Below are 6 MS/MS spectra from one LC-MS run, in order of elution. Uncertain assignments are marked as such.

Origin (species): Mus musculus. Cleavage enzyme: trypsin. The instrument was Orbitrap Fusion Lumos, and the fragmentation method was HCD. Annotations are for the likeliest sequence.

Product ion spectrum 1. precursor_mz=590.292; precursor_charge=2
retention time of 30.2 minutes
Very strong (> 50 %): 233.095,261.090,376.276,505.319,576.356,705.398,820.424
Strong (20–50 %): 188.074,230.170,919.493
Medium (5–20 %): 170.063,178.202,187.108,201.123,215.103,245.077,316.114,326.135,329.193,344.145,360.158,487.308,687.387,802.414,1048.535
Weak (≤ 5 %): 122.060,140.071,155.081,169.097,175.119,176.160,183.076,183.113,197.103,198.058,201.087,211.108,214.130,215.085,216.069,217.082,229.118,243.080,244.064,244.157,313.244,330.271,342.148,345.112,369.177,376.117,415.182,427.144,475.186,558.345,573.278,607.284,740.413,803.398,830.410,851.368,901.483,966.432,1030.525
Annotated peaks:
- 376.276: y1
- 505.319: y2
- 576.356: y3
- 705.398: y4
- 820.424: y5
- 919.493: y6
- 1048.535: y7
- 261.090: b2
- 360.158: b3
- 475.186: b4
- 487.308: y2-18
- 558.345: y3-18
- 687.387: y4-18
- 802.414: y5-18
- 803.398: y5-17
- 901.483: y6-18
- 1030.525: y7-18
- 243.080: b2-18
- 342.148: b3-18
- 233.095: a2
- 183.076: EA-18 internal
- 187.108: VD-28 internal
- 201.087: EA internal
- 201.123: EV-28 internal
- 211.108: EV-18 internal
- 215.103: VD internal
- 217.082: DE-28 internal
- 229.118: EV internal
- 245.077: DE internal
- 316.114: DEA internal
- 326.135: EVD-18 internal
- 344.145: EVD internal
- 415.182: VDEA internal
- 230.170: cleaved tag
Candidates:
1. MEVDEAEK(+229.16), probability 0.99

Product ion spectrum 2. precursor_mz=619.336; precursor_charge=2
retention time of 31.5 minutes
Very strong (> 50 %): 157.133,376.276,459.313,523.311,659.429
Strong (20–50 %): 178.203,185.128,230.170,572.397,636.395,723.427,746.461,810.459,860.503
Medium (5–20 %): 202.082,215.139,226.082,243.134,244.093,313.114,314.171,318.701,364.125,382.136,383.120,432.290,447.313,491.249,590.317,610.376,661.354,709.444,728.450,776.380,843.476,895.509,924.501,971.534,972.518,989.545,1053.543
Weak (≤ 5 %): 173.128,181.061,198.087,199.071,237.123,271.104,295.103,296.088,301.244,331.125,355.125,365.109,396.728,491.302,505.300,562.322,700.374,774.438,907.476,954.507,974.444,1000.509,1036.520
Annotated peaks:
- 376.276: y1
- 523.311: y2
- 636.395: y3
- 723.427: y4
- 810.459: y5
- 924.501: y6
- 1053.543: y7
- 185.128: b2
- 314.171: b3
- 459.313: y2-64
- 505.300: y2-18
- 572.397: y3-64
- 659.429: y4-64
- 746.461: y5-64
- 396.728: y5-18^2+
- 860.503: y6-64
- 907.476: y6-17
- 989.545: y7-64
- 1036.520: y7-17
- 157.133: a2
- 313.114: ENS-18 internal
- 331.125: ENS internal
- 230.170: cleaved tag
Candidates:
1. ALENSSIM(+15.99)K(+229.16), probability 0.99

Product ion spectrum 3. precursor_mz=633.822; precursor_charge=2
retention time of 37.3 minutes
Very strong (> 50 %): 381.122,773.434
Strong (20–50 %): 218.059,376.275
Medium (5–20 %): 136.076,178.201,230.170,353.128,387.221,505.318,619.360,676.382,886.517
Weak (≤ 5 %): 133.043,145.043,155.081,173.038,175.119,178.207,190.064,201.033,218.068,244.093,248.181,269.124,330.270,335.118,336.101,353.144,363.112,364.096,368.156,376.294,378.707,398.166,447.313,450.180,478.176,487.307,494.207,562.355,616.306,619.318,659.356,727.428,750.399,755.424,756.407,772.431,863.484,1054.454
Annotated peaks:
- 376.275: y1
- 505.318: y2
- 619.360: y3
- 676.382: y4
- 773.434: y5
- 387.221: y5^2+
- 886.517: y6
- 218.059: b2
- 381.122: b3
- 494.207: b4
- 487.307: y2-18
- 659.356: y4-17
- 755.424: y5-18
- 756.407: y5-17
- 378.707: y5-17^2+
- 363.112: b3-18
- 133.043: a1
- 190.064: a2
- 353.128: a3
- 155.081: PG internal
- 244.093: NE internal
- 269.124: PGN internal
- 398.166: PGNE internal
- 136.076: immonium Y
- 230.170: cleaved tag
Candidates:
1. C(+57.02)GYLPGNEK(+229.16), probability 0.99

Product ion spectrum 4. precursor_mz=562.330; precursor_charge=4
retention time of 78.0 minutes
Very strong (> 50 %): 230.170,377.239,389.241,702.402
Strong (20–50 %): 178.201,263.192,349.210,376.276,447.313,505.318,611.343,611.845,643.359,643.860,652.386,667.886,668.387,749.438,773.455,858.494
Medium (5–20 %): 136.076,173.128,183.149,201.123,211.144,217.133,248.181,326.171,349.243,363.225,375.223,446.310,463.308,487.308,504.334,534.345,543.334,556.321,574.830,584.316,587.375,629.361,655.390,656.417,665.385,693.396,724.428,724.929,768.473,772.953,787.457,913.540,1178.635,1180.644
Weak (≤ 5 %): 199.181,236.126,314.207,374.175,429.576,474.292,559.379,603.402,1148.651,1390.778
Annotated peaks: none
Candidates: unknown

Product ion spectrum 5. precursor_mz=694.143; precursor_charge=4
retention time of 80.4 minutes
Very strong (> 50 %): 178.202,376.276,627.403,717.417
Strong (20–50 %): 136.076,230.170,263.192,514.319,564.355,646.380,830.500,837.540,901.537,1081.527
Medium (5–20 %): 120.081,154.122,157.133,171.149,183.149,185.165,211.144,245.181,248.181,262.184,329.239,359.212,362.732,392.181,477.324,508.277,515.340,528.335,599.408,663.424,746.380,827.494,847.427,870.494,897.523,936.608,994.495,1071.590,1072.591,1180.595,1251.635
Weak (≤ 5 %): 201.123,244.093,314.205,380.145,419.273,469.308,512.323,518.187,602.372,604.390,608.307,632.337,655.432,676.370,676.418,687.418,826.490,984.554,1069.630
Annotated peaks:
- 376.276: y1
- 477.324: y2
- 564.355: y3
- 663.424: y4
- 826.490: y5
- 897.523: y6
- 984.554: y7
- 1071.590: y8
- 329.239: b1
- 514.319: b3
- 627.403: b4
- 837.540: b6
- 936.608: b7
- 599.408: a4
- 380.145: TYD internal
- 392.181: YDL internal
- 136.076: immonium Y
- 230.170: cleaved tag
- 827.494: y5 iso1
- 1072.591: y8 iso1
Candidates:
1. (+229.16)-VANLPLVSSTYDLVSSAYVSTK(+229.16) picked at isotope +1, probability 0.99

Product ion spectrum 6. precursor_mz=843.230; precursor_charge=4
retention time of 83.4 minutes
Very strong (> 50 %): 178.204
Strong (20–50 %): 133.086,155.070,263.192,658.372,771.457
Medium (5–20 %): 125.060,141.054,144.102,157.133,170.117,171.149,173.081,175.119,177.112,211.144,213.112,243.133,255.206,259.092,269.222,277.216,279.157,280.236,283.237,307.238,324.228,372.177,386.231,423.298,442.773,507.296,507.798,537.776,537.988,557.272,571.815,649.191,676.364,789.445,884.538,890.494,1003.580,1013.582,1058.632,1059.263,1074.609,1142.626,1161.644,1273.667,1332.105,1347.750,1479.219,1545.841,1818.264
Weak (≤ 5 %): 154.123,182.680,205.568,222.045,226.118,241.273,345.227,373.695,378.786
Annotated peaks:
- 175.119: y1
- 676.364: y6
- 789.445: y7
- 890.494: y8
- 1003.580: y9
- 1074.609: y10
- 1161.644: y11
- 1347.750: y13
- 658.372: b5
- 771.457: b6
- 884.538: b7
- 1013.582: b8
- 1142.626: b9
- 1273.667: b10
- 324.228: PLL internal
- 372.177: LEE internal
- 423.298: PLLV internal
Candidates:
1. (+229.16)-GGISNILEEMVVQPLLVSVSALTLATETVR picked at isotope +1, probability 0.90